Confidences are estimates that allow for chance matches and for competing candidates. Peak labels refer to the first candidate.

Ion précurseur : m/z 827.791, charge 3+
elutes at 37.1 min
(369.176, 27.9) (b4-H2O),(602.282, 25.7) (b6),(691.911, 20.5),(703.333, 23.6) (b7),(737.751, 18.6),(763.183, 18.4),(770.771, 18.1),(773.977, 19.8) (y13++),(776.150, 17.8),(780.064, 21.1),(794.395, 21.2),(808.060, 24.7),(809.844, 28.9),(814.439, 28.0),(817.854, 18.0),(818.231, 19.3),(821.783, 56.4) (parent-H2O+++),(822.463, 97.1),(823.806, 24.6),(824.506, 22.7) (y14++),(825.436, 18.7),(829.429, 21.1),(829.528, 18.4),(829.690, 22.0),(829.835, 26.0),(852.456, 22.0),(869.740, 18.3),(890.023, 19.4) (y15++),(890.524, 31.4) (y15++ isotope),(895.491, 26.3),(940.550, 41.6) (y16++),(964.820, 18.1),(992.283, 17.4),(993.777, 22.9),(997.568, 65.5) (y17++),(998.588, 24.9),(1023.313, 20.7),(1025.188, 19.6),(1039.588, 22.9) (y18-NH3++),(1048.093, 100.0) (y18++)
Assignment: GDTITNTMTLGDIVYKRVSKRI
Probability correct: 90%
Chemical formula: C107H185N31O34S; Share of listed intensity explained: 40%; Bond coverage: 6 of 21; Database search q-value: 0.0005; Protein: Fatty acid-binding protein, liver (Fabp1, P12710); Taxon: Mus musculus; Neutral mass: 2480.351 Da; Residues the ladder does not order: G1-I4, L10-I22

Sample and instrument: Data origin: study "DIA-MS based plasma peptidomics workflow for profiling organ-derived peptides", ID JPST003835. Source species: Mus musculus. The sample: material: liver; extract: endogenous peptide extract. The peptides went into the measurement without being digested by a protease. MS instrument: timsTOF HT.